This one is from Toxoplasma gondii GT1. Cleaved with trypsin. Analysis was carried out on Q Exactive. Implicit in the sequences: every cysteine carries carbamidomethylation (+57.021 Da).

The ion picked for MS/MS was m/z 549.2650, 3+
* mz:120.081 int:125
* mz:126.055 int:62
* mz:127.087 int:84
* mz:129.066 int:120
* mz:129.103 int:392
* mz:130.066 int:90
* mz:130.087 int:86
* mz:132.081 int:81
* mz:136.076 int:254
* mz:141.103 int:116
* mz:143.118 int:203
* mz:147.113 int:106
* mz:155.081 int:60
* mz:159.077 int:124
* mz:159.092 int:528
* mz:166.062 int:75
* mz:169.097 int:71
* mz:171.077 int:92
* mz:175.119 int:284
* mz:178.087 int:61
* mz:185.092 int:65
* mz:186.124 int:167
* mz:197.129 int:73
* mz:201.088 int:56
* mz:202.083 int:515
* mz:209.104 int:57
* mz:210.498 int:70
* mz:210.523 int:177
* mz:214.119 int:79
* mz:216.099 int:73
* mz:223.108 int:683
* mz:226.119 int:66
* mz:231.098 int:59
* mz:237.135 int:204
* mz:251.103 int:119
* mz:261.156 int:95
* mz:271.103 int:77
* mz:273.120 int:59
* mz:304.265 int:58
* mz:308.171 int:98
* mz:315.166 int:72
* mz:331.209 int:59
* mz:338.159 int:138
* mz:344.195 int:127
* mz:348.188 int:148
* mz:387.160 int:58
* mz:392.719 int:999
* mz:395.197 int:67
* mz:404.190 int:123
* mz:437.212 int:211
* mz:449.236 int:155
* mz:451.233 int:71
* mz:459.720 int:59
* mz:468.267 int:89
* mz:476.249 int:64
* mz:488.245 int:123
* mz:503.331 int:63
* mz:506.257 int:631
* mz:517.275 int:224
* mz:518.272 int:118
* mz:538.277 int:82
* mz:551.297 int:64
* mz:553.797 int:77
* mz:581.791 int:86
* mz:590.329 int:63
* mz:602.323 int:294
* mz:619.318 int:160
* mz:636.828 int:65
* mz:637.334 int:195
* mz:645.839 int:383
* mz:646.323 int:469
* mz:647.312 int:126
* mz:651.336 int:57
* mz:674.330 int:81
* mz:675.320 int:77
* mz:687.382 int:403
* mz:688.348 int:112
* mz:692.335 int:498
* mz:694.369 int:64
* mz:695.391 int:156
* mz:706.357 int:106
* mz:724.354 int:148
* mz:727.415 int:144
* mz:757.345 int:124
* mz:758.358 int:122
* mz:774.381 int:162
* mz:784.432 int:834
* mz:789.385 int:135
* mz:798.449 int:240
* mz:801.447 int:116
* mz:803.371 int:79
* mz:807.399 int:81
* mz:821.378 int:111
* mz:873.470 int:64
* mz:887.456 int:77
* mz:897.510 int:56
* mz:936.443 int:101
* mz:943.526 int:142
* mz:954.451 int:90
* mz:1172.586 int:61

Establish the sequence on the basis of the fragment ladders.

Precursor neutral mass is 1644.773 Da (m/z 549.2650, charge state 3+).

y ladder, starting at 19.018 for water plus a proton, read from the C-terminus:
y1 147.113: +128.095 = K
y2 261.156: +114.043 = N
y3 348.188: +87.032 = S
y4 449.236: +101.048 = T
y5 506.257: +57.021 = G
y6 692.335: +186.078 = W
y7 821.378: +129.043 = E
MH+ minus the last y ion: 824.40 = unidentified residues

b ladder as read from the N-terminus, with a proton (1.007) as the base:
b2 237.135: +236.128 = possibly H + V (order not shown)
b3 308.171: +71.036 = A
b4 437.212: +129.041 = E
b6 637.334: +200.122 = possibly L/I + S, or T + V (order not shown)
b7 724.354: +87.020 = S
b9 954.451: +230.097 = possibly E + T, or M + V (order not shown)

Joining the ladders at b 724.354 and y 821.378: 101.06 = T

Sequence with mass gaps: <gap 236.128>AE<gap 200.122>STEWGTSNK.

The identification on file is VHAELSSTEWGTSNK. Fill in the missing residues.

VH weighs 236.127, for the gap of 236.128.
LS weighs 200.116, for the gap of 200.122.
Whole peptide: calculated 1644.774 Da, measured 1644.773.

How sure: almost certain, 99%
Assigned peaks:
129.103: y1-H2O+
130.087: y1-NH3+
147.113: y1+
159.092: Imm-W
237.135: b2+
261.156: y2+
308.171: b3+
338.159: y6-NH3++
348.188: y3+
437.212: b4+
449.236: y4+
451.233: internal HAEL
488.245: y5-H2O+
506.257: y5+
619.318: b6-H2O+
637.334: b6+
674.330: y6-H2O+
692.335: y6+
706.357: b7-H2O+
724.354: b7+
803.371: y7-H2O+
807.399: b8-H2O+
821.378: y7+
936.443: b9-H2O+
954.451: b9+
Looks chimeric with: SNLPPSSIAGR/2 at m/z 549.80, with y1+ 175.119, b2+ 202.083, b3+ 315.166, y6+ 590.329, y7+ 687.382, y8+ 784.432, y9+ 897.510